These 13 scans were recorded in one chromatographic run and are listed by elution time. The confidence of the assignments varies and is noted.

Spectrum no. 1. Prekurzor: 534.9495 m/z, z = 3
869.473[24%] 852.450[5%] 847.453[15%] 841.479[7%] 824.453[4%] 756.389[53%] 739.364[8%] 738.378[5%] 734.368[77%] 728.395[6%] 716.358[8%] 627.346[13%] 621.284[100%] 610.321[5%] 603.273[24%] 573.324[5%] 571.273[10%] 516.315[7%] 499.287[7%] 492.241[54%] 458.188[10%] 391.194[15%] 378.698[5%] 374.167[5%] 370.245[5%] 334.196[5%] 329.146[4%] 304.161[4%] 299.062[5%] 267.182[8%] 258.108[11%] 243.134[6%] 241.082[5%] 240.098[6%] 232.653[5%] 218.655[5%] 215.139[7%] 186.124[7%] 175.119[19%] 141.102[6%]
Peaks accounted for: 175.119 is y1+ +R | 304.161 is y2+ +E | 391.194 is y3+ +S | 492.241 is y4+ +T | 621.284 is y5+ +E | 734.368 is y6+ +I | 847.453 is y7+ +L | 186.124 is b1+ +[Carbamidomethyl]-K | 370.245 is b3+ +LA | 499.287 is b4+ +E | 627.346 is b5+ +Q | 756.389 is b6+ +E | 378.698 is b6++ | 869.473 is b7+ +L | 374.167 is y3-NH3+ | 603.273 is y5-H2O+ | 716.358 is y6-H2O+ | 141.102 is b2-H2O++ | 610.321 is b5-NH3+ | 738.378 is b6-H2O+ | 739.364 is b6-NH3+ | 852.450 is b7-NH3+ | 728.395 is a6+ | 841.479 is a7+ | 215.139 is internal EL-CO | 240.098 is internal EQ-H2O | 243.134 is internal EL | 258.108 is internal EQ | 329.146 is internal AEQ | 458.188 is internal AEQE
Best candidate: [Carbamidomethyl]-KLAEQELIETSER
Conf.: fairly confident, 85%
Runners-up: none found
Formula: C67H115N19O26; Theoretical neutral mass: 1601.8261 Da; Matched intensity: 90%; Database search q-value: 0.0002; Observed mass: 1601.827 Da

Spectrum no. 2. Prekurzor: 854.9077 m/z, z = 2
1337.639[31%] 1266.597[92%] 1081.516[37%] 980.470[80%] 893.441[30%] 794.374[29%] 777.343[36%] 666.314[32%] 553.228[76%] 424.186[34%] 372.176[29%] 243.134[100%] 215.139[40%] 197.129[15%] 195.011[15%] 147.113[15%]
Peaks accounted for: 147.113 is y1+ +K | 424.186 is y3+ +M[Dioxidation]N | 553.228 is y4+ +E | 666.314 is y5+ +I | 794.374 is y6+ +Q | 893.441 is y7+ +V | 980.470 is y8+ +S | 1081.516 is y9+ +T | 1266.597 is y12+ +GGA | 1337.639 is y13+ +A | 243.134 is b2+ +LE | 372.176 is b3+ +E | 777.343 is y6-NH3+ | 215.139 is a2+
Best candidate: LEEAGGATSVQIEM[Dioxidation]NK
Conf.: fairly confident, 85%
Runners-up: none found
Formula: C69H117N19O29S; Theoretical neutral mass: 1707.7985 Da; Matched intensity: 96%; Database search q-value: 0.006; Observed mass: 1707.801 Da

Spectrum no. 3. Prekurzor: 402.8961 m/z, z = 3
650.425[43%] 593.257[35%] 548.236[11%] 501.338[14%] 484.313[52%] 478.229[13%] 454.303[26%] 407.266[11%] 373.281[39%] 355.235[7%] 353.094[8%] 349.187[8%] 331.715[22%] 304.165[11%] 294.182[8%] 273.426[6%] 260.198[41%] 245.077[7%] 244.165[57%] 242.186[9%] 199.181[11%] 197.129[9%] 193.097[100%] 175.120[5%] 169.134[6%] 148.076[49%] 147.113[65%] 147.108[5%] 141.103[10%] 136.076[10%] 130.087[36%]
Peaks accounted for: 147.113 is y1+ +K | 260.198 is y2+ +L | 373.281 is y3+ +I | 501.338 is y4+ +Q | 349.187 is b2+ +[Carbamidomethyl]-YK | 478.229 is b3+ +E | 593.257 is b4+ +D | 130.087 is y1-NH3+ | 242.186 is y2-H2O+ | 484.313 is y4-NH3+ | 193.097 is a1+ | 245.077 is internal ED | 355.235 is internal LQI | 136.076 is Y immonium
Best candidate: [Carbamidomethyl]-YKEDLQILK
Conf.: leaning, 70%
Runners-up: none found
Observed mass: 1205.666 Da

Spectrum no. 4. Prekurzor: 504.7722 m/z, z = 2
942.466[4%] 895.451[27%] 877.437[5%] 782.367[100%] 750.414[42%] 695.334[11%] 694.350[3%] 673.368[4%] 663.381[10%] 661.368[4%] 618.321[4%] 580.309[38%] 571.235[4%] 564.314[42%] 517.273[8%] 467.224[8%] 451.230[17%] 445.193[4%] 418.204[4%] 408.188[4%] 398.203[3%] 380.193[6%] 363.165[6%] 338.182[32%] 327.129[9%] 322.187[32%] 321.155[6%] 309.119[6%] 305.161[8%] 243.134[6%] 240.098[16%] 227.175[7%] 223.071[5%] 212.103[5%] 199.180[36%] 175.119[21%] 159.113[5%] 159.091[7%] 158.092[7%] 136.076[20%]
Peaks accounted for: 175.119 is y1+ +R | 338.182 is y2+ +Y | 467.224 is y3+ +E | 580.309 is y4+ +L | 695.334 is y5+ +D | 782.367 is y6+ +S | 895.451 is y7+ +L | 227.175 is b2+ +IL | 158.092 is y1-NH3+ | 321.155 is y2-NH3+ | 877.437 is y7-H2O+ | 199.180 is a2+ | 243.134 is internal LE | 445.193 is internal SDLE | 136.076 is Y immonium
Best candidate: ILSDLEYR
Conf.: confident, 99%
Runners-up: none found
Formula: C45H73N11O15; Theoretical neutral mass: 1007.5288 Da; Matched intensity: 56%; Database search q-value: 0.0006; Observed mass: 1007.530 Da

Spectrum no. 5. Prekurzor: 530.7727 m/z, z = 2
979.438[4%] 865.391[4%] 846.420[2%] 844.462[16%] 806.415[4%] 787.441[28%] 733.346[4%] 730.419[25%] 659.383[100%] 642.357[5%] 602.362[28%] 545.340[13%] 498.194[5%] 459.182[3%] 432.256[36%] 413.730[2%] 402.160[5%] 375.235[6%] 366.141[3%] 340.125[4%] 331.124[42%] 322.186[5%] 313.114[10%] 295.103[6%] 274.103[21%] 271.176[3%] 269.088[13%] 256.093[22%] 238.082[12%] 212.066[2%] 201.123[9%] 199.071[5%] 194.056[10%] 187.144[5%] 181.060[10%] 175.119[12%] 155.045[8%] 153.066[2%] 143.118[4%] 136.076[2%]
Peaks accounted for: 175.119 is y1+ +R | 375.235 is y3+ +SL | 432.256 is y4+ +G | 545.340 is y5+ +L | 602.362 is y6+ +G | 659.383 is y7+ +G | 730.419 is y8+ +A | 787.441 is y9+ +G | 844.462 is y10+ +G | 274.103 is b3+ +[Formyl]-TSG | 331.124 is b4+ +G | 402.160 is b5+ +A | 459.182 is b6+ +G | 271.176 is y2-NH3+ | 642.357 is y7-NH3+ | 413.730 is y10-H2O++ | 199.071 is b2-H2O+ | 256.093 is b3-H2O+ | 313.114 is b4-H2O+ | 498.194 is b7-H2O+ | 201.123 is internal SL
Best candidate: [Formyl]-TSGGAGGLGSLR
Conf.: fairly confident, 85%
Runners-up: none found
Formula: C42H73N15O17; Theoretical neutral mass: 1059.5309 Da; Matched intensity: 79%; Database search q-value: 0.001; Observed mass: 1059.531 Da

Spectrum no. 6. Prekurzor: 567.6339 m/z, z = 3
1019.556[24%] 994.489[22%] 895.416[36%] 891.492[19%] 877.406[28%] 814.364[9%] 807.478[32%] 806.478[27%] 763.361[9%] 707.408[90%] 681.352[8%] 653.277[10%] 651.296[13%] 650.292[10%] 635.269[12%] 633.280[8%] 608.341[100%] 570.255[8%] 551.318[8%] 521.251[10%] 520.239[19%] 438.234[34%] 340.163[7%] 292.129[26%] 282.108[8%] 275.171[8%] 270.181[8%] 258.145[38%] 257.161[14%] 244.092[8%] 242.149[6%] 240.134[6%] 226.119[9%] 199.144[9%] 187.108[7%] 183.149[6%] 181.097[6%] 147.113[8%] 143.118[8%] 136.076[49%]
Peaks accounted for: 147.113 is y1+ +K | 275.171 is y2+ +Q | 438.234 is y3+ +Y | 551.318 is y4+ +L | 608.341 is y5+ +G | 707.408 is y6+ +V | 806.478 is y7+ +V | 895.416 is b8+ | 994.489 is b9+ +V | 257.161 is y2-H2O+ | 258.145 is y2-NH3+ | 226.119 is b2-NH3+ | 340.163 is b3-H2O+ | 877.406 is b8-H2O+ | 199.144 is internal VV | 270.181 is internal VGL | 292.129 is internal YQ | 136.076 is Y immonium
Best candidate: NKDPLN[Ammonia-loss]ETVVGLYQK
Conf.: tentative, 55%
Runners-up: N[Ammonia-loss]KDPLNETVVGLYQK - doubtful, 10%
Same sequence; the site is what is uncertain.
Observed mass: 1699.880 Da

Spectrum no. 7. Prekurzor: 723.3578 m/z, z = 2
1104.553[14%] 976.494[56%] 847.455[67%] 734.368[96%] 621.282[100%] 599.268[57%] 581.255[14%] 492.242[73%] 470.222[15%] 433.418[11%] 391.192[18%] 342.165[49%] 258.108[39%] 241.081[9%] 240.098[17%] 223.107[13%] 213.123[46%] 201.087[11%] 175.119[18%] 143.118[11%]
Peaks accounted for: 175.119 is y1+ +R | 391.192 is y3+ +SE | 492.242 is y4+ +T | 621.282 is y5+ +E | 734.368 is y6+ +I | 847.455 is y7+ +L | 976.494 is y8+ +E | 1104.553 is y9+ +Q | 213.123 is b2+ +[Formyl]-LA | 342.165 is b3+ +E | 470.222 is b4+ +Q | 599.268 is b5+ +E | 581.255 is b5-H2O+ | 201.087 is internal AE | 240.098 is internal EQ-H2O | 258.108 is internal EQ
Best candidate: [Formyl]-LAEQELIETSER
Conf.: fairly confident, 90%
Runners-up: none found
Formula: C60H100N16O25; Theoretical neutral mass: 1444.7046 Da; Matched intensity: 94%; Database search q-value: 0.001; Observed mass: 1444.701 Da

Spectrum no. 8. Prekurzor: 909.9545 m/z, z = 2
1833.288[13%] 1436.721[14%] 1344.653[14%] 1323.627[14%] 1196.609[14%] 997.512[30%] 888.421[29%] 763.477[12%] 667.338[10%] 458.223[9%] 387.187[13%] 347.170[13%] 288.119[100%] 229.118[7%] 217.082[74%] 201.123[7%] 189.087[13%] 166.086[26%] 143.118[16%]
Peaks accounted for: 166.086 is y1+ +F | 888.421 is y8+ | 217.082 is b2+ +SE | 288.119 is b3+ +A | 387.187 is b4+ +V | 458.223 is b5+ +A | 347.170 is y3-H2O+ | 1344.653 is y12-NH3+ | 667.338 is b7-H2O+ | 1323.627 is b13-H2O+ | 1436.721 is b14-H2O+ | 189.087 is a2+ | 201.123 is internal SL
Best candidate: SEAVAQVFVHGESLQAF
Conf.: fairly confident, 90%
Runners-up: none found
Formula: C82H123N21O26; Theoretical neutral mass: 1817.8948 Da; Matched intensity: 79%; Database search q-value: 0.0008; Observed mass: 1817.894 Da

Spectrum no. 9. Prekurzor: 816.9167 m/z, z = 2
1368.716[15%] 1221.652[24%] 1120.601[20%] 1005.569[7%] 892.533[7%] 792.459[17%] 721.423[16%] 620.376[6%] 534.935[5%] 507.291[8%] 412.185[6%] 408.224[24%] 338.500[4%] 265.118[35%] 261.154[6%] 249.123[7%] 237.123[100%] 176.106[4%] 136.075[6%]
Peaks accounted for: 261.154 is y2+ +NK | 408.224 is y3+ +F | 507.291 is y4+ +V | 620.376 is y5+ +L | 721.423 is y6+ +T | 792.459 is y7+ +A | 1005.569 is y9+ +NV | 1120.601 is y10+ +N[Deamidated] | 1221.652 is y11+ +T | 1368.716 is y12+ +F | 265.118 is b2+ +TY | 412.185 is b3+ +F | 237.123 is a2+ | 249.123 is internal FT | 136.075 is Y immonium
Best candidate: TYFTN[Deamidated]NVATLVFNK
Conf.: fairly confident, 95%
Runners-up: none found
Formula: C76H113N17O23; Theoretical neutral mass: 1631.8195 Da; Matched intensity: 94%; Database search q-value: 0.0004; Observed mass: 1631.819 Da

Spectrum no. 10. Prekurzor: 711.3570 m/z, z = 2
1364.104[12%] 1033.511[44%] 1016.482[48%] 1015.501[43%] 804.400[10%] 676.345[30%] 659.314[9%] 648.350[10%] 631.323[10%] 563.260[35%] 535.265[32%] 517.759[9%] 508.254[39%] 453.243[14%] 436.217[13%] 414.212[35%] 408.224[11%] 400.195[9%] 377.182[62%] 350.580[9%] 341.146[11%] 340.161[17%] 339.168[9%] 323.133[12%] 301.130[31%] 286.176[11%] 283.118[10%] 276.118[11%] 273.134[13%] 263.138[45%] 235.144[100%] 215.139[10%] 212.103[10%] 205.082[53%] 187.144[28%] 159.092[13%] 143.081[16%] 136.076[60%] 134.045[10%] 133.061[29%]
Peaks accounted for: 134.045 is y1+ +N[Deamidated] | 205.082 is y2+ +A | 276.118 is y3+ +A | 263.138 is b2+ +YV | 377.182 is b3+ +N | 563.260 is b4+ +W | 676.345 is b5+ +I | 804.400 is b6+ +Q | 1033.511 is b8+ +QT | 659.314 is b5-NH3+ | 1015.501 is b8-H2O+ | 1016.482 is b8-NH3+ | 235.144 is a2+ | 535.265 is a4+ | 648.350 is a5+ | 143.081 is internal AA | 187.144 is internal TI-CO | 215.139 is internal TI | 273.134 is internal NW-CO | 286.176 is internal TIA | 301.130 is internal NW | 400.195 is internal VNW | 414.212 is internal NWI | 136.076 is Y immonium | 159.092 is W immonium
Best candidate: YVNWIQQTIAAN[Deamidated]
Conf.: confident, 98%
Runners-up: none found
Formula: C65H96N16O20; Theoretical neutral mass: 1420.6987 Da; Matched intensity: 78%; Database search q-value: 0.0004; Observed mass: 1420.699 Da

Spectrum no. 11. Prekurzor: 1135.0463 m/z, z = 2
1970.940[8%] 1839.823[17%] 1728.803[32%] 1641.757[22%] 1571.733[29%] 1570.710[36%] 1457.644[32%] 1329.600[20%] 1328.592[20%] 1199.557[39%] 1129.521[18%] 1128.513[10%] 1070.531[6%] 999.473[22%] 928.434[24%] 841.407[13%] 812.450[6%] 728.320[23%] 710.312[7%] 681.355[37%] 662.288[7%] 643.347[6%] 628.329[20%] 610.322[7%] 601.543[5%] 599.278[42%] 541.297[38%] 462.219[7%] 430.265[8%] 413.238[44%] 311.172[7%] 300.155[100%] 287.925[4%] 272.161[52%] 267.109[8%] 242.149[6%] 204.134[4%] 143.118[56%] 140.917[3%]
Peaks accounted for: 204.134 is y2+ +GK | 462.219 is y4+ +EE | 599.278 is y5+ +H | 728.320 is y6+ +E | 841.407 is y7+ +L | 928.434 is y8+ +S | 999.473 is y9+ +A | 1128.513 is y10+ +E | 1199.557 is y11+ +A | 1328.592 is y12+ +E | 1457.644 is y13+ +E | 1570.710 is y14+ +L | 1641.757 is y15+ +A | 1728.803 is y16+ +S | 300.155 is b2+ +[Carbamidomethyl]-LE | 413.238 is b3+ +L | 541.297 is b4+ +Q | 628.329 is b5+ +S | 812.450 is b7+ +AL | 1070.531 is b9+ +EE | 710.312 is y6-H2O+ | 1839.823 is y17-NH3+ | 610.322 is b5-H2O+ | 681.355 is b6-H2O+ | 143.118 is a1+ | 272.161 is a2+ | 242.149 is internal LQ | 267.109 is internal EH | 1329.600 is y12+ isotope
Best candidate: [Carbamidomethyl]-LELQSALEEAEASLEHEEGK
Conf.: leaning, 75%
Runners-up: none found
Observed mass: 2268.078 Da

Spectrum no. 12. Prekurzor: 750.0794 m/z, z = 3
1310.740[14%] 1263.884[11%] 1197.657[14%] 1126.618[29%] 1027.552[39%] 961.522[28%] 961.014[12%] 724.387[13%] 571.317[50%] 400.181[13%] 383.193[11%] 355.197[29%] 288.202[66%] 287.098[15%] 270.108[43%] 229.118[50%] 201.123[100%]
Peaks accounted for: 288.202 is y2+ +IR | 571.317 is y5+ +PAD | 1027.552 is y9+ | 1126.618 is y10+ +V | 1197.657 is y11+ +A | 1310.740 is y12+ +I | 961.014 is y18++ | 229.118 is b2+ +DI | 201.123 is a2+ | 270.108 is internal PGD | 383.193 is internal PGDI | 961.522 is y18++ isotope
Best candidate: DIVPGDIVEIAVGDK[Carbamidomethyl]VPADIR
Conf.: doubtful, 20%
Runners-up: DIVPGDIVEIAVGD[Carbamidomethyl]KVPADIR - doubtful, 20%
Same sequence; the site is what is uncertain.
Observed mass: 2247.216 Da

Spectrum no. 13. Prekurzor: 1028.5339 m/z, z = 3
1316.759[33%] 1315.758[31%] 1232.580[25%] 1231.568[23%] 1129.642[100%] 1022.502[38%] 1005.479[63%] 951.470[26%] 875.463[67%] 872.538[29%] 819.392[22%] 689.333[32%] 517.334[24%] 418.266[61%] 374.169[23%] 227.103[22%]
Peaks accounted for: 418.266 is y4+ | 517.334 is y5+ +V | 872.538 is y8+ +EIL | 1129.642 is y10+ +EQ | 1315.758 is y12+ +SV | 951.470 is b8+ | 1022.502 is b9+ +A | 819.392 is b14++ | 1005.479 is b9-NH3+ | 1231.568 is b11-NH3+ | 689.333 is b12-H2O++ | 227.103 is internal PE | 374.169 is internal PEF | 1232.580 is b11-NH3+ isotope | 1316.759 is y12+ isotope
Best candidate: QFAPIH[Carbamidomethyl]AEAPEFIEMSVEQEILVTGIK
Conf.: doubtful, 15%
Runners-up: [Carbamidomethyl]-QFAPIHAEAPEFIEMSVEQEILVTGIK - doubtful, 10%
Same sequence; the site is what is uncertain.
Observed mass: 3082.580 Da

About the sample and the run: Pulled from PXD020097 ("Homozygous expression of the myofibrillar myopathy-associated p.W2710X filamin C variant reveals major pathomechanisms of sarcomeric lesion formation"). The sample material stems from Mus musculus. Experimental condition: material: soleus muscle fiber sarcoplasm, laser-microdissected; extract: tryptic digest. Protease used: trypsin. Measured on Q Exactive.